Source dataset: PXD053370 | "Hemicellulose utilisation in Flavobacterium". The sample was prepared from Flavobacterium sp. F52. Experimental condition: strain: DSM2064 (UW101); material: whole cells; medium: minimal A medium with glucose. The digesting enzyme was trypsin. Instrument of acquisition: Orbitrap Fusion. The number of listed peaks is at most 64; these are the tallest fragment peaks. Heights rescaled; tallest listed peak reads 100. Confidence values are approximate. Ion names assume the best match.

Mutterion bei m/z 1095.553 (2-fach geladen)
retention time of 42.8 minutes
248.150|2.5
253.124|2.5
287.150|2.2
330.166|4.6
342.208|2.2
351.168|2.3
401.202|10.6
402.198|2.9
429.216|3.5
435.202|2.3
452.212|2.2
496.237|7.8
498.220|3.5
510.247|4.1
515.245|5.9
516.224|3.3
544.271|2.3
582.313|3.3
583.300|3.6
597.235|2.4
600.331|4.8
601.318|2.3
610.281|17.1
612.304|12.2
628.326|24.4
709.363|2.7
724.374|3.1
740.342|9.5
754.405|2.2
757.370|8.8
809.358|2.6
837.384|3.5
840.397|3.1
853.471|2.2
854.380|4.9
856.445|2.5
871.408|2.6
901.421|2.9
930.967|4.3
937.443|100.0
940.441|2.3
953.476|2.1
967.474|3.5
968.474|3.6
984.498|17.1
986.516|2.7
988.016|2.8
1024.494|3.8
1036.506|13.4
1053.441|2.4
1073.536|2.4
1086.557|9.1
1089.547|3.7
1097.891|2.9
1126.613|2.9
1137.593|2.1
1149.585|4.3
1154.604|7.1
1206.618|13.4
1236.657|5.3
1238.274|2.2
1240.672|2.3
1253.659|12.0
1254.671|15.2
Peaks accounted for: 330.17 [b3], 401.20 [b4], 496.24 [y4], 498.22 [b5-NH3], 515.25 [b5], 600.33 [a6], 610.28 [y5], 628.33 [b6], 709.36 [y6], 740.34 [b7-NH3], 757.37 [b7], 840.40 [y7], 854.38 [b8-NH3], 871.41 [b8], 930.97 [y17^2], 937.44 [y8], 967.47 [b9-NH3], 968.47 [b9-NH3 iso1], 984.50 [b9], 1024.49 [b10-NH3], 1036.51 [y9], 1086.56 [precursor-H2O^2], 1126.61 [a11], 1137.59 [b11-NH3], 1149.59 [y10], 1154.60 [b11], 1206.62 [y11], 1236.66 [b12-NH3], 1253.66 [b12], 1254.67 [b12 iso1]
Top candidate: SEIANLENLGLVPMVNEYGK
Confidence in the match: very strong
Mods: none
Elemental formula: C96H156N24O32S
Calculated monoisotopic mass: 2189.1038 Da
Matched intensity: 76%
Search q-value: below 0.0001
Residues the ladder does not order: S1-I3, E17-K20